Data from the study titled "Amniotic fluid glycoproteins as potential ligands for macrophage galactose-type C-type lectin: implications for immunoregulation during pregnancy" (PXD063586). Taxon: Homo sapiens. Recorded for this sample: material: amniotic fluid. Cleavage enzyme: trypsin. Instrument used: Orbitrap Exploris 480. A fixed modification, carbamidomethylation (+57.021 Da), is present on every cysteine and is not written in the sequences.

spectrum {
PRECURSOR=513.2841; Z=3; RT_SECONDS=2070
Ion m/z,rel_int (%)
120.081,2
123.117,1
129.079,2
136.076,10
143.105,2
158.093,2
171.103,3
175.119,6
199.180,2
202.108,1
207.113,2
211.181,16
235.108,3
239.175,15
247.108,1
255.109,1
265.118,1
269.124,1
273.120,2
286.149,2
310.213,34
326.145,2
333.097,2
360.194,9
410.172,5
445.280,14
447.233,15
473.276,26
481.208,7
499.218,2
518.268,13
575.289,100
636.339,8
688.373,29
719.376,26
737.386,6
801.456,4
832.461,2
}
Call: [Delta:H(2)C(2)]-LVAYYTLIGASGQR - 0.90
Modifications: an acetaldehyde adduct on the N-terminus | Precursor error: +0.3 ppm | Intensity explained: 90% | Bonds covered: 10 of 13
Explained peaks: 575.289 (y6); 310.213 (b3); 688.373 (y7); 473.276 (b4); 719.376 (b6-H2O); 211.181 (a2); 447.233 (y4); 239.175 (b2); 445.280 (a4); 518.268 (y5); 136.076 (immonium Y); 636.339 (b5); 737.386 (b6); 175.119 (y1); 801.456 (y8); 235.108 (internal-AY); 832.461 (b7-H2O); 499.218 (internal-AYYT); 286.149 (y2-NH3); 207.113 (internal-AY-CO); 273.120 (internal-SGQ); 158.093 (y1-NH3); 247.108 (internal-YT-H2O); 265.118 (internal-YT); 255.109 (internal-SGQ-H2O)